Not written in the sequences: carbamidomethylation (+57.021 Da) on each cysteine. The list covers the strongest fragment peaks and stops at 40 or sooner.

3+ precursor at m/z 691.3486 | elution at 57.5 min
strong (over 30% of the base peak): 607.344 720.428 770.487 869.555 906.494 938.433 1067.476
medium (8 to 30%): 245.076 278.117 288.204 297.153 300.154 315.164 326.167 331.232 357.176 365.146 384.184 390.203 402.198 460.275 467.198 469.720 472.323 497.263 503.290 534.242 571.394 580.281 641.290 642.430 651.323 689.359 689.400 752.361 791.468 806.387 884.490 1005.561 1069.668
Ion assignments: 245.076: internal-DE, 300.154: internal-DAL, 326.167: b6++, 331.232: y3, 390.203: internal-LFE, 460.275: y4, 467.198: b4, 469.720: b9++, 503.290: y9++, 534.242: b10++, 580.281: b5, 607.344: y5, 641.290: b12++, 651.323: b6, 720.428: y6, 752.361: b7, 791.468: y7, 806.387: b8-NH3, 906.494: y8, 938.433: b9, 1005.561: y9, 1067.476: b10
Matches:
  NNTHIATADEVDALFELAK (confidence 99%)
Molecular formula: C90H142N24O32; Explained intensity: 62%; Bond coverage: 12 of 18; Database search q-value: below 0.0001; Neutral mass: 2071.024 Da

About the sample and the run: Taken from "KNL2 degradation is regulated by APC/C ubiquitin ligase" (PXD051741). This one is from Arabidopsis thaliana. Experimental condition: extract: IgG bead affinity purification, in-gel tryptic digest. The proteins were cleaved with trypsin. Mass spectrometer: maXis.